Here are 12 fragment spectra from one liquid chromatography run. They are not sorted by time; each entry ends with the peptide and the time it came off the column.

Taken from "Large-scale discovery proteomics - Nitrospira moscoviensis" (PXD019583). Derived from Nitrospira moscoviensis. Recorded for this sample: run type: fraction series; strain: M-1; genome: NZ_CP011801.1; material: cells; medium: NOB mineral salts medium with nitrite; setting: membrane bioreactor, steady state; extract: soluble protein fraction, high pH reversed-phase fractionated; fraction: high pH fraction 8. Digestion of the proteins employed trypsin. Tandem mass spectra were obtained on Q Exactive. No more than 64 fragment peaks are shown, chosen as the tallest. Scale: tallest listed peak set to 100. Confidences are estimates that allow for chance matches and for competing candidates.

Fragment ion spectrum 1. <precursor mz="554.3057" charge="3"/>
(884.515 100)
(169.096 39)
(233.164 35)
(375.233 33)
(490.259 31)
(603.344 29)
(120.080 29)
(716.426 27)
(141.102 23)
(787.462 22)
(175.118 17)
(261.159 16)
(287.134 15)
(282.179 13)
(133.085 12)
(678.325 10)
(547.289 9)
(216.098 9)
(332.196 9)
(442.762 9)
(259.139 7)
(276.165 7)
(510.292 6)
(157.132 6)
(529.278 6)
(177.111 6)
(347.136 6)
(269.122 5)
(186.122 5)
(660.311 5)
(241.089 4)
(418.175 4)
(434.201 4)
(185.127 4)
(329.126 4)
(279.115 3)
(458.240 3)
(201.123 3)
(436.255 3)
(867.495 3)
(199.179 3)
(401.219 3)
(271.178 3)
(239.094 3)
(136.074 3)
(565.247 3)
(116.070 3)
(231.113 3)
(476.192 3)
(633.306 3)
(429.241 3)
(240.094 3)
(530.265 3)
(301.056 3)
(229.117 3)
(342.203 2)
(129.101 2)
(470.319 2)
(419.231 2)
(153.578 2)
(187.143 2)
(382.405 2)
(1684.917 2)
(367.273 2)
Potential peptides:
1. FIASQMVPAILDVTR | confident, 99%
Annotation:
y_1 175.118
y_2 276.165
y_3 375.233
y_4 490.259
y_5 603.344
y_6 716.426
y_7 787.462
y_8 884.515
y_8++ 442.762
b_2 261.159
b_3 332.196
b_4 419.231
b_5 547.289
b_6 678.325
y_2-NH3 259.139
y_8-NH3 867.495
b_4-H2O 401.219
b_5-H2O 529.278
b_6-H2O 660.311
a_2 233.164
PA-CO internal 141.102
IA-CO internal 157.132
PA internal 169.096
IA internal 185.127
VT internal 201.123
SQ internal 216.098
LD internal 229.117
MV internal 231.113
ASQ-H2O internal 269.122
PAI internal 282.179
ASQ internal 287.134
SQM-H2O internal 329.126
ILD internal 342.203
SQM internal 347.136
ASQM internal 418.175
PAILD internal 510.292
F immonium 120.080
Recorded at 94.6 min

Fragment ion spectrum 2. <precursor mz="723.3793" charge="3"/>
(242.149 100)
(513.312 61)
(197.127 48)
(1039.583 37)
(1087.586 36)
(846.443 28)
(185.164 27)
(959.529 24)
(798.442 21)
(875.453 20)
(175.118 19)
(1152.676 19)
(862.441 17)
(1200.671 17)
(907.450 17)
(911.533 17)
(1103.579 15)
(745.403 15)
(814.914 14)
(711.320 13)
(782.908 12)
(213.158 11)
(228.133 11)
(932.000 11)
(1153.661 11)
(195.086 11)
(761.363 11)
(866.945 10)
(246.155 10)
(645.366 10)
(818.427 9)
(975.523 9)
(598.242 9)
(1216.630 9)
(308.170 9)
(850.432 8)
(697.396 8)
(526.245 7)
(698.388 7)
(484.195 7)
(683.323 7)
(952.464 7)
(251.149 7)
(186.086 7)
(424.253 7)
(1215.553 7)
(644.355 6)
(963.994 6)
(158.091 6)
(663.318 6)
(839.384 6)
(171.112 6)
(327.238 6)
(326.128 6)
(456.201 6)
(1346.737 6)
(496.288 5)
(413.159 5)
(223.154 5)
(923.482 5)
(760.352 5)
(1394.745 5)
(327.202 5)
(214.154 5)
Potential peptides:
1. AAVLNASM(ox)GHIQITTMPAVAR | confident, 99%
Annotation:
y_1 175.118
y_2 246.155
y_5 513.312
y_6 644.355
y_7 745.403
y_8 846.443
y_9 959.529
y_10 1087.586
y_11 1200.671
y_13 1394.745
y_15++ 814.914
y_16++ 850.432
y_17++ 907.450
y_18++ 963.994
b_3 242.149
y_1-NH3 158.091
y_5-NH3 496.288
y_15-CH4SO++ 782.908
y_16-CH4SO++ 818.427
y_17-CH4SO++ 875.453
y_18-CH4SO++ 932.000
a_3 214.154
AV internal 171.112
VL-CO internal 185.164
NA internal 186.086
GH internal 195.086
VL internal 213.158
HI-CO internal 223.154
LN internal 228.133
HI internal 251.149
GHI internal 308.170
VLN internal 327.202
Recorded at 59.9 min

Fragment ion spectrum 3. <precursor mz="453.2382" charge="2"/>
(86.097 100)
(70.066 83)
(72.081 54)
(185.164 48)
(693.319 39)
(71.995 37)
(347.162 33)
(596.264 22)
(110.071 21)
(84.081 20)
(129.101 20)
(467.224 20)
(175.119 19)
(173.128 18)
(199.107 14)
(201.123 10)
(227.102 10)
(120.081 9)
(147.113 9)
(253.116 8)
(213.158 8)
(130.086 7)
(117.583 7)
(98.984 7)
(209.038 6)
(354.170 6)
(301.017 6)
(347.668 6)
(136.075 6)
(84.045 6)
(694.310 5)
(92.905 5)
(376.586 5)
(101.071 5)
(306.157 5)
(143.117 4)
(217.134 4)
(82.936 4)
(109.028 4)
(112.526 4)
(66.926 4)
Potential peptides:
1. VLPEYER | confident, 98%
Annotation:
y_1 175.119
y_3 467.224
y_4 596.264
y_5 693.319
y_5++ 347.162
b_2 213.158
a_2 185.164
PE-CO internal 199.107
PE internal 227.102
P immonium 70.066
V immonium 72.081
E-H2O immonium 84.045
L/I immonium 86.097
Y immonium 136.075
Recorded at 25.8 min

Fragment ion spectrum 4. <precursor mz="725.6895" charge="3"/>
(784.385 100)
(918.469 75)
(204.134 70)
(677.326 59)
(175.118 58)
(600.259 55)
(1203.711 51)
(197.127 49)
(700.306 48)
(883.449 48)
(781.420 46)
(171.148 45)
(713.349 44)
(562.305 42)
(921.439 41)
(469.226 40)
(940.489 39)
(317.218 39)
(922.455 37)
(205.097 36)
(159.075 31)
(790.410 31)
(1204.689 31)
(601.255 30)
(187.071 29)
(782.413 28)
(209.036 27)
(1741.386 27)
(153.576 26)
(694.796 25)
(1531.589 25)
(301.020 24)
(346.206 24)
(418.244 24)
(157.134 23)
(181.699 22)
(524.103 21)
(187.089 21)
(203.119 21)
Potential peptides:
1. MVTHMIAVGESTGALDNMLGK | confident, 99%
Annotation:
y_2 204.134
y_3 317.218
y_5 562.305
y_6 677.326
y_7 790.410
y_9 918.469
y_18++ 922.455
b_4 469.226
b_5 600.259
b_6 713.349
b_7 784.385
b_8 883.449
a_2 203.119
TG internal 159.075
GE internal 187.071
Recorded at 74.7 min

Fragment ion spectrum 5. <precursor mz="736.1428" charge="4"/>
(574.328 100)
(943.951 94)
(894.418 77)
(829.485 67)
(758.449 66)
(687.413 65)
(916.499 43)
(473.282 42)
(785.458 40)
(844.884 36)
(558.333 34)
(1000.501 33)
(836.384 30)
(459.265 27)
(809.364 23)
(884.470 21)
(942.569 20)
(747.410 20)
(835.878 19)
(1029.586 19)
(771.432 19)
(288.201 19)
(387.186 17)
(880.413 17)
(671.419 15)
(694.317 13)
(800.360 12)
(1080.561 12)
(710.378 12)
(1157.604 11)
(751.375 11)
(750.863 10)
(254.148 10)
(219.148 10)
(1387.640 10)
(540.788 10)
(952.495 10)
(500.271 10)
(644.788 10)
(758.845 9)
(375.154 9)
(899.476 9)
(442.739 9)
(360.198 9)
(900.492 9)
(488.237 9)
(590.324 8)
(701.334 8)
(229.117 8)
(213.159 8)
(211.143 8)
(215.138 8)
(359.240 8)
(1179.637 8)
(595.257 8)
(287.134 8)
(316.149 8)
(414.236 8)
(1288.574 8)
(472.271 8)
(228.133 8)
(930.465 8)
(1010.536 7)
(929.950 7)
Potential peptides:
1. ASLDLPVMHDDQHGTAVVILAALTNALR | confident, 99%
Annotation:
y_2 288.201
y_3 359.240
y_4 473.282
y_5 574.328
y_6 687.413
y_7 758.449
y_8 829.485
y_9 942.569
b_4 387.186
b_5 500.271
b_14++ 758.845
b_15++ 809.364
b_16++ 844.884
b_17++ 894.418
b_18++ 943.951
b_19++ 1000.501
b_3-H2O 254.148
b_15-H2O++ 800.360
b_16-H2O++ 835.878
a_5 472.271
LP internal 211.143
VI internal 213.159
LT internal 215.138
LD internal 229.117
TNA internal 287.134
SLD internal 316.149
b_16-H2O++ 13C 836.384
Likely interfering peptide: VKADPAQLEQVLMNLVVNAR (3+, m/z 736.74): y_3 360.198, b_4 414.236, y_4 459.265, y_5 558.333, y_6 671.419, b_7 710.378, y_7 785.458, y_8 916.499, y_9 1029.586, b_10 1080.561, b_11 1179.637
Recorded at 103.0 min

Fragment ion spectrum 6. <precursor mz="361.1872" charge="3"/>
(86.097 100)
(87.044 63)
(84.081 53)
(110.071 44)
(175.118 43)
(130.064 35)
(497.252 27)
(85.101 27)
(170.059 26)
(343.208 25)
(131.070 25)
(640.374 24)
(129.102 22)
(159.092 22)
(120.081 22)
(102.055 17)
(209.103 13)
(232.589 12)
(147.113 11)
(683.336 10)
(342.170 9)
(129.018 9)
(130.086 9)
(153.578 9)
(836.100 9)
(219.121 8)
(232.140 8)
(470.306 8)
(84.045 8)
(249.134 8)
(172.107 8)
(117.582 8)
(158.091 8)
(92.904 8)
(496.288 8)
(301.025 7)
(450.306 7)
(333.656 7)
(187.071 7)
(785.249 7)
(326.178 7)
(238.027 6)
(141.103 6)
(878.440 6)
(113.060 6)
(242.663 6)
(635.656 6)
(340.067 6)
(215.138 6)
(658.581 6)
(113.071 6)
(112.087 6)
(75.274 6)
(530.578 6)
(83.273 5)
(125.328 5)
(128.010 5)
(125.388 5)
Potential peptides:
1. VGELWHQGR | fairly confident, 90%
Annotation:
y_1 175.118
y_2 232.140
y_4 497.252
y_4++ 249.134
y_5 683.336
y_5++ 342.170
y_1-NH3 158.091
y_5-NH3++ 333.656
a_2 129.102
E-H2O immonium 84.045
L/I immonium 86.097
E immonium 102.055
H immonium 110.071
R-NH3 immonium 112.087
W immonium 159.092
Recorded at 26.6 min

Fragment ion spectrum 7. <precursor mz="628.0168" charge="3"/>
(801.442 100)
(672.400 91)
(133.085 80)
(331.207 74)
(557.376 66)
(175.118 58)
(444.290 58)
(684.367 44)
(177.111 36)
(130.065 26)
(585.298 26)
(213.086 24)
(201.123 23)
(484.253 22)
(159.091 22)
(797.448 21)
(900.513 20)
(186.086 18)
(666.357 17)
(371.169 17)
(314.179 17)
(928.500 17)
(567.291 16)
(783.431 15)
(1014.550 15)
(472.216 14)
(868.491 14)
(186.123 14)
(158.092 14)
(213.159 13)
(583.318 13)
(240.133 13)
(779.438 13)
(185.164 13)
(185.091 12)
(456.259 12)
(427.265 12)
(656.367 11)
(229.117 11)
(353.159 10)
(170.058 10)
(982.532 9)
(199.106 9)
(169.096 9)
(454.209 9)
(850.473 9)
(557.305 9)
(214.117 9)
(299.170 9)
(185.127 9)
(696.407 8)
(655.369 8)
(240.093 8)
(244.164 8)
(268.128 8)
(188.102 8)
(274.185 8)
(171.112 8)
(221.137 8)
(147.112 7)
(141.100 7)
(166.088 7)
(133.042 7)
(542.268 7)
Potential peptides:
1. TPSWIVLANVEDLLGVR | confident, 99%
Annotation:
y_1 175.118
y_2 274.185
y_3 331.207
y_4 444.290
y_5 557.376
y_6 672.400
y_7 801.442
y_8 900.513
y_9 1014.550
b_2 199.106
b_4 472.216
b_5 585.298
b_6 684.367
b_7 797.448
b_8 868.491
b_9 982.532
y_1-NH3 158.092
y_3-NH3 314.179
y_4-NH3 427.265
y_6-NH3 655.369
y_7-H2O 783.431
b_3-H2O 268.128
b_4-H2O 454.209
b_5-H2O 567.291
b_6-H2O 666.357
b_7-H2O 779.438
b_8-H2O 850.473
a_2 171.112
a_5 557.305
PS internal 185.091
LA internal 185.127
IV-CO internal 185.164
AN internal 186.086
NV-CO internal 186.123
VE-CO internal 201.123
IV internal 213.159
NV internal 214.117
VE internal 229.117
LAN internal 299.170
PSW-H2O internal 353.159
PSW internal 371.169
PSWI internal 484.253
PSWIV internal 583.318
PSWIVL internal 696.407
W immonium 159.091
Recorded at 104.8 min

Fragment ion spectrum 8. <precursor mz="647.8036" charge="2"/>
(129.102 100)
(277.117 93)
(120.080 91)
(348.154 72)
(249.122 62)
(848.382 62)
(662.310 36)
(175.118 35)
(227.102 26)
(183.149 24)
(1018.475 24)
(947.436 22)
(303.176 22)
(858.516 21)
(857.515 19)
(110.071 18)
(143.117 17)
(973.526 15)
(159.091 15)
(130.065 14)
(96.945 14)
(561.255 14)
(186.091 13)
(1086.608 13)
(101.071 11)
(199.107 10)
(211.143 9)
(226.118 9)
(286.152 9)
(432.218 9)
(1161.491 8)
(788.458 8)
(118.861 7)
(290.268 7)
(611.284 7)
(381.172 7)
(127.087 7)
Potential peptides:
1. FEAVWTEEQR | confident, 99%
Annotation:
y_1 175.118
y_2 303.176
y_3 432.218
y_4 561.255
y_5 662.310
y_6 848.382
b_2 277.117
b_3 348.154
y_2-NH3 286.152
a_2 249.122
Q immonium 101.071
F immonium 120.080
W immonium 159.091
Recorded at 51.4 min

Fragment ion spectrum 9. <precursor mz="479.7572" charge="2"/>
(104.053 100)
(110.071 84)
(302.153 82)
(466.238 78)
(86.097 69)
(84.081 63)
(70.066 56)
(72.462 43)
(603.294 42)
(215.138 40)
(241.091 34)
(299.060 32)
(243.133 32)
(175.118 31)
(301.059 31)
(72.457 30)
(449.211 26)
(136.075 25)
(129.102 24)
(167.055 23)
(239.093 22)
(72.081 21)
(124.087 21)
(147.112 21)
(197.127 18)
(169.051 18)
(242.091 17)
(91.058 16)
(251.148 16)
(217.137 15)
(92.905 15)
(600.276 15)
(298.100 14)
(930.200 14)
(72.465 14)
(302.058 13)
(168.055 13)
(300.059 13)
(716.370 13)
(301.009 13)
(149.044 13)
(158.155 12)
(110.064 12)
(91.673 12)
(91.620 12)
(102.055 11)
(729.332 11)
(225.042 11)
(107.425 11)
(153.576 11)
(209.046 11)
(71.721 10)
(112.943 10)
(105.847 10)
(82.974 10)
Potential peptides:
1. ELIHGAYR | fairly confident, 95%
Annotation:
y_1 175.118
y_4 466.238
y_5 603.294
y_5++ 302.153
y_6 716.370
b_2 243.133
y_4-NH3 449.211
a_1 102.055
a_2 215.138
L/I immonium 86.097
H immonium 110.071
Y immonium 136.075
Recorded at 19.2 min

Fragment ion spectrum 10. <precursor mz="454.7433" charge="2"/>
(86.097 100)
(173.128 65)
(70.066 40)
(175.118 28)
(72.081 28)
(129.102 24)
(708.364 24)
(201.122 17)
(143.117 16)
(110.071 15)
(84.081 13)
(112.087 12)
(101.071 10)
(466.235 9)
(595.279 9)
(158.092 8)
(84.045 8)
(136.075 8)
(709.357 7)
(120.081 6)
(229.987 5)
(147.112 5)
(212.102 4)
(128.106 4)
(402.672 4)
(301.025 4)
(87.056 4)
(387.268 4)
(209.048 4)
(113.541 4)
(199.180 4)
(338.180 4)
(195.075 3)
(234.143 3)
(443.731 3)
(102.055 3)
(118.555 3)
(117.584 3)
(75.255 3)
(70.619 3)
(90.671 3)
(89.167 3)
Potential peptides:
1. SIIEQYR | confident, 99%
Annotation:
y_1 175.118
y_2 338.180
y_3 466.235
y_4 595.279
y_5 708.364
b_2 201.122
y_1-NH3 158.092
a_2 173.128
E-H2O immonium 84.045
L/I immonium 86.097
Q immonium 101.071
E immonium 102.055
R-NH3 immonium 112.087
Y immonium 136.075
Recorded at 31.9 min

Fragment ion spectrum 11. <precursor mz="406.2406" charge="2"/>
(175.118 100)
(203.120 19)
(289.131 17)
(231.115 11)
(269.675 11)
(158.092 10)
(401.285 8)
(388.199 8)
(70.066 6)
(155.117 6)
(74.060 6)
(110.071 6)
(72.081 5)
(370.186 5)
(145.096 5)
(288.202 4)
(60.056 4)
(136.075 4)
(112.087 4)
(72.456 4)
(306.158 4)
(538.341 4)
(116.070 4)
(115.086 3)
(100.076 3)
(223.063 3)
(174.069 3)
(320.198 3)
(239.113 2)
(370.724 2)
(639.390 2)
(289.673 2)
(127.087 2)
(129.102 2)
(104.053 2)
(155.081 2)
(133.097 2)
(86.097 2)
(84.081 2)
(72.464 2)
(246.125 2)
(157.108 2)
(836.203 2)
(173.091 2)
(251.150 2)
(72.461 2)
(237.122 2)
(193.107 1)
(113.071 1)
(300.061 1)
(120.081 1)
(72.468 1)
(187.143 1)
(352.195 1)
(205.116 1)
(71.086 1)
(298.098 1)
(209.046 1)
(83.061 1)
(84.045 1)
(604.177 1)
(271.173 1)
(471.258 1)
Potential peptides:
1. ATTHILR | confident, 99%
Annotation:
y_1 175.118
y_2 288.202
y_3 401.285
y_4 538.341
y_4++ 269.675
y_5 639.390
y_5++ 320.198
y_6++ 370.724
b_2 173.091
y_1-H2O 157.108
y_1-NH3 158.092
y_2-NH3 271.173
b_2-H2O 155.081
a_2 145.096
TH internal 239.113
HI internal 251.150
THI internal 352.195
T immonium 74.060
L/I immonium 86.097
H immonium 110.071
R-NH3 immonium 112.087
Recorded at 5.9 min

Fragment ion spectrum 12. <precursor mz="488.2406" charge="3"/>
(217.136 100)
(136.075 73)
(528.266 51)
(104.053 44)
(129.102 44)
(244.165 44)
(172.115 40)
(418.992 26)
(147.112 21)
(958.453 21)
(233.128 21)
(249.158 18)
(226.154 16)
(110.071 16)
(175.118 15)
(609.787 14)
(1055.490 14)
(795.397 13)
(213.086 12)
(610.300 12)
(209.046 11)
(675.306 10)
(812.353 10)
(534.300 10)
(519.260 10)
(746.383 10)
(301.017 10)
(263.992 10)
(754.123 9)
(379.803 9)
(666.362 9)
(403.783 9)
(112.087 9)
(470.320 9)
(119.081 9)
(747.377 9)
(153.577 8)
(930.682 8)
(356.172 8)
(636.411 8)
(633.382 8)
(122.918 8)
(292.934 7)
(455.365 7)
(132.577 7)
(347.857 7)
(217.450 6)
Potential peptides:
1. MLYPYEERHPK | confident, 99%
Annotation:
y_1 147.112
y_2 244.165
y_5 666.362
y_6 795.397
y_7 958.453
y_8++ 528.266
y_9++ 609.787
y_1-H2O 129.102
y_2-H2O 226.154
y_8-H2O++ 519.260
a_2 217.136
PYEER internal 675.306
M immonium 104.053
H immonium 110.071
R-NH3 immonium 112.087
Y immonium 136.075
Recorded at 25.3 min